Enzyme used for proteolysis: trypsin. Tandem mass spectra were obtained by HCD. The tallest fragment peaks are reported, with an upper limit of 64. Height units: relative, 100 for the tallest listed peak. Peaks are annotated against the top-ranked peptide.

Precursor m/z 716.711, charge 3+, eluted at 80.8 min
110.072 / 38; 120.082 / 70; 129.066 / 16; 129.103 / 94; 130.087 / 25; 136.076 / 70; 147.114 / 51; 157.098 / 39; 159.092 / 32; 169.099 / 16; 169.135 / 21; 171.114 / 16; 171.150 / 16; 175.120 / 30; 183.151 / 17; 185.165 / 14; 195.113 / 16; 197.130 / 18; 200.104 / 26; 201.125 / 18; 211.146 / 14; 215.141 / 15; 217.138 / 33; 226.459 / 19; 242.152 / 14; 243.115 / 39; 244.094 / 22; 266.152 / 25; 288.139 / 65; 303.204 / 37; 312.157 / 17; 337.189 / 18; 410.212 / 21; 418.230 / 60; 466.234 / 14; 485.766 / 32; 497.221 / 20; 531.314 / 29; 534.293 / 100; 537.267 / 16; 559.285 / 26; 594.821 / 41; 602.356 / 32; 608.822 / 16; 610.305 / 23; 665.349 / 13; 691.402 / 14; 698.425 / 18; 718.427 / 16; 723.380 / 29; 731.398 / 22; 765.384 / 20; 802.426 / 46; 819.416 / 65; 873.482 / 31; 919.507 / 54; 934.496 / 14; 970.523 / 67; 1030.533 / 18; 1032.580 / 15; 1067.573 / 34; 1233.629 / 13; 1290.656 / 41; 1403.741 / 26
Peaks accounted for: 175.12: y1 +R; 819.42: y8; 410.21: y8²⁺; 200.10: b2 +AQ; 1030.53: y20-NH3²⁺; 120.08: imm(F)
Call: AQLGLPELSLGVIPGFGGTQR with a potassium ion in place of a proton (+37.956 Da); the site is not settled
Probability: 0.40
Precursor neutral mass: 2147.111 Da